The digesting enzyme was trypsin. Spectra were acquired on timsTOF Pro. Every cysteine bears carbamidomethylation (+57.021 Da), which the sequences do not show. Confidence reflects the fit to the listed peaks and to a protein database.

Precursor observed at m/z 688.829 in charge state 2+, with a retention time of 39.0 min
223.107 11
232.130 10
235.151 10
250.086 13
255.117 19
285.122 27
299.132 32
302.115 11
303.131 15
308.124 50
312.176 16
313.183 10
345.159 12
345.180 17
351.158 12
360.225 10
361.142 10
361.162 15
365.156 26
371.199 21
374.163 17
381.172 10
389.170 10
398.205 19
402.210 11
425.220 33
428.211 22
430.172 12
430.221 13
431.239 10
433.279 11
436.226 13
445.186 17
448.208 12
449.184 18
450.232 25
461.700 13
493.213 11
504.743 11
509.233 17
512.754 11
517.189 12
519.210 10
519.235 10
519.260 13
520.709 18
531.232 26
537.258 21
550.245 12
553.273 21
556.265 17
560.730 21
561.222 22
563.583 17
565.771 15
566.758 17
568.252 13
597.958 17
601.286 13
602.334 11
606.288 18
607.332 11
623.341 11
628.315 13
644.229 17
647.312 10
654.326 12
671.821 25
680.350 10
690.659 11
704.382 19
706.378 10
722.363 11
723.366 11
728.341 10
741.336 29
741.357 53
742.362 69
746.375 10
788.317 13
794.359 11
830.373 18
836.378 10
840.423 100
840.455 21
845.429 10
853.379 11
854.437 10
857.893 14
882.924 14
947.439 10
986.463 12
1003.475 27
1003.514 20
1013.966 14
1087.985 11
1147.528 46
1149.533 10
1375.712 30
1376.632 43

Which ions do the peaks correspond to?
y3 (425.220), y4 (553.273), y5 (654.326), y6 (741.357), y7 (840.423), y8 (1003.475), y10 (1147.528), b5 (374.163), y8-NH3 (986.463), y9-NH3^2 (537.258), y10-NH3^2 (565.771), y11-NH3^2 (601.286), b6-H2O (519.210), parent (1376.632), GSY internal (308.124)

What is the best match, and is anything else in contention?
ASAGSYVSTQMFK - almost certain, 99%

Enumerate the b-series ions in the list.
b5.

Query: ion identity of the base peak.
m/z 840.423 represents y7, namely the last 7 residues (VSTQMFK), charge 1+.

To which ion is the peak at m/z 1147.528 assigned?
The ion at m/z 1147.528 is y10, corresponding to the last 10 residues (GSYVSTQMFK), charge 1+.